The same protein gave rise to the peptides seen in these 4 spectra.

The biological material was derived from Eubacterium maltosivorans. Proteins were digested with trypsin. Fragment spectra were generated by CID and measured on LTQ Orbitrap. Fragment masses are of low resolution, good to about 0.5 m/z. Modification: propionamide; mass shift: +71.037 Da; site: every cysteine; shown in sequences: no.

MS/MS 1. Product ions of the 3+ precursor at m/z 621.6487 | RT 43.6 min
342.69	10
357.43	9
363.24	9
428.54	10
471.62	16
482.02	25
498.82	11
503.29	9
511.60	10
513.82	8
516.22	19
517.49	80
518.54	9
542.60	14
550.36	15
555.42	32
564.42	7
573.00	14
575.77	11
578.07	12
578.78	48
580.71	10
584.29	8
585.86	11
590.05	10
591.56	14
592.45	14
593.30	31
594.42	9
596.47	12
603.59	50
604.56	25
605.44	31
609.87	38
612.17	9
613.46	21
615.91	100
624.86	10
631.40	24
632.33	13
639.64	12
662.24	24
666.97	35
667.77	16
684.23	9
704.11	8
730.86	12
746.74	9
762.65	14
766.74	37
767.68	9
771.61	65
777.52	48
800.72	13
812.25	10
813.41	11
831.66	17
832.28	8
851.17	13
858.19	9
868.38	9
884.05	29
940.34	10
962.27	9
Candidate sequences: {"EAMAKAVEAGKDGLESTR": 0.99}
Peak assignments:
y3: 363.24
y5: 605.44
y6: 662.24
y7: 777.52
y9++: 482.02
y10++: 517.49
y12++: 631.40
y13++: 666.97
y15++: 766.74
y16++: 832.28
y16+++: 555.42
y17+++: 578.78
b6-H2O: 584.29
p-H2O+++: 615.91

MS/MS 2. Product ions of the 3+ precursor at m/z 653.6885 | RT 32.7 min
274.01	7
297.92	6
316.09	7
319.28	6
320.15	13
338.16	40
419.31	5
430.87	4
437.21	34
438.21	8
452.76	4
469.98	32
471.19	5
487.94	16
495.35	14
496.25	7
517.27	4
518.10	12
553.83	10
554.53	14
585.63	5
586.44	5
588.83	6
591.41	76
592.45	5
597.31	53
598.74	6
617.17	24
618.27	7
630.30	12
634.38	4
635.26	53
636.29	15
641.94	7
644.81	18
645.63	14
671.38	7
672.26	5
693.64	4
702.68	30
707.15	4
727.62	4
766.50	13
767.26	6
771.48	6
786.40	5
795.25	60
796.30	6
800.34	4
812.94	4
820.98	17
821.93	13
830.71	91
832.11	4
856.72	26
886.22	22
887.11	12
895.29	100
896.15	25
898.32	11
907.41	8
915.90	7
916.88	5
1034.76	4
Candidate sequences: {"AVEAGKDGLESTRNIVATK": 0.99}
Peak assignments:
y3: 319.28
y9++: 495.35
y12++: 644.81
y13++: 702.68
y14++: 766.50
y15++: 795.25
y16++: 830.71
y17++: 895.29
y17+++: 597.31
y18+++: 630.30
b7: 671.38
b15++: 771.48
b16++: 820.98
b17++: 856.72
b18++: 907.41
b18-H2O++ or b18-NH3++: 898.32

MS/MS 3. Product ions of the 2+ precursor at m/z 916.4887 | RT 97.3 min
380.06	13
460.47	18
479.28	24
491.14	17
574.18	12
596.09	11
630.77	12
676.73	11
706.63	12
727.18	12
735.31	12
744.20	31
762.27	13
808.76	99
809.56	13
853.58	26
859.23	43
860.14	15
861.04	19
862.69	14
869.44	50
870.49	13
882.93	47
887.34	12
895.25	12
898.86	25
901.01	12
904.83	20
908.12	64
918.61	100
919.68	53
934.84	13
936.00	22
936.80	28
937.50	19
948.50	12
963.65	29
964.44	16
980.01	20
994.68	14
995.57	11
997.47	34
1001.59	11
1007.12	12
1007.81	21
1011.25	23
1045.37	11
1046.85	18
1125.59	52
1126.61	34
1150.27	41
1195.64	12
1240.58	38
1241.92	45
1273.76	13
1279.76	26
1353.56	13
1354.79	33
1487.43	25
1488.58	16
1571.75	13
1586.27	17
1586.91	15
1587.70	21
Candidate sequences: {"SEYVLDKQYFVDVVK": 0.90}
Peak assignments:
y4: 460.47
y6: 706.63
y7: 869.44
y8: 997.47
y9: 1125.59
y10: 1240.58
y11: 1353.56
y12++: 727.18
y13++: 808.76
b3: 380.06
b4: 479.28
b10: 1273.76
b13: 1586.91
b5-H2O: 574.18
y7 isotope: 870.49
y9 isotope: 1126.61

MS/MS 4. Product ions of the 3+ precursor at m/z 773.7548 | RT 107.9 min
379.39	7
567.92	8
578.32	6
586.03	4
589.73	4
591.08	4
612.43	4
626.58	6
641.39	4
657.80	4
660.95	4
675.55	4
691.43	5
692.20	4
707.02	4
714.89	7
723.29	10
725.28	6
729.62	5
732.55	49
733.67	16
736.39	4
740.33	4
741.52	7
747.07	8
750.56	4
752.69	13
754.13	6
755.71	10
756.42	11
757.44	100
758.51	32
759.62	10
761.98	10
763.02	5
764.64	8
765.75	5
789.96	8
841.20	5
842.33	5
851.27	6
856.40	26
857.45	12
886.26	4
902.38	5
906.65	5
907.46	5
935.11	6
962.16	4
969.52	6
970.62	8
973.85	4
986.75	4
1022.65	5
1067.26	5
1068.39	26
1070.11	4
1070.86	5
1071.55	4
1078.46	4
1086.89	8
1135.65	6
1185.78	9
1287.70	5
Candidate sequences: {"GKSTTGEKTMLDTLVPAVETLK": 0.99}
Peak assignments:
y7: 757.44
y8: 856.40
y9: 969.52
y11: 1185.78
b11++: 567.92
b14++: 732.55
b14-H2O++: 723.29
y7 isotope: 758.51
y8 isotope: 857.45

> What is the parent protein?
phosphoenolpyruvate--glycerone phosphotransferase (dhaL, A0A4V1GM94).

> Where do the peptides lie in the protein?
SEYVLDKQYFVDVVK (2-16), GKSTTGEKTMLDTLVPAVETLK (127-148), EAMAKAVEAGKDGLESTR (159-176), AVEAGKDGLESTRNIVATK (164-182).

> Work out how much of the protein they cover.
61 of 215 residues (28%).